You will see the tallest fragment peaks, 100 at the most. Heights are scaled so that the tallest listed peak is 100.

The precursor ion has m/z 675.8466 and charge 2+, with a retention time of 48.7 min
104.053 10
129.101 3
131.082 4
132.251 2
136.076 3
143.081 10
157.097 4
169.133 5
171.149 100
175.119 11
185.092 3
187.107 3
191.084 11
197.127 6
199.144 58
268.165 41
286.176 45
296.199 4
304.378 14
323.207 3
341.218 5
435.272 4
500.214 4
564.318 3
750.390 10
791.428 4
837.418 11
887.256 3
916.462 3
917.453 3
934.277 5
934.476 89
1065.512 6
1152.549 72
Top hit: VVSMPSWELFR
Estimated confidence: very high, 99%
Not ruled out: none found
Molecular formula: C63H95N15O16S
Matched intensity: 86%
Precursor neutral mass: 1349.679 Da
Order not shown by the fragments: L9-F10
Identified fragments: a2 (171.149), y7 (934.476), y9 (1152.549), b2 (199.144), b3 (286.176), b3-H2O (268.165), y6 (837.418), y1 (175.119), Imm-M (104.053), y5 (750.390), y8 (1065.512), internal-PS-CO (157.097), y3 (435.272), internal-PSWE (500.214), internal-VS (187.107), y7-H2O (916.462), y4 (564.318), internal-PS (185.092), y7-NH3 (917.453)

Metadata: Sampled organism(s): Prorocentrum donghaiense. Cleaved with trypsin. The peptide ions were fragmented by HCD; the mass spectrometer was Q Exactive HF.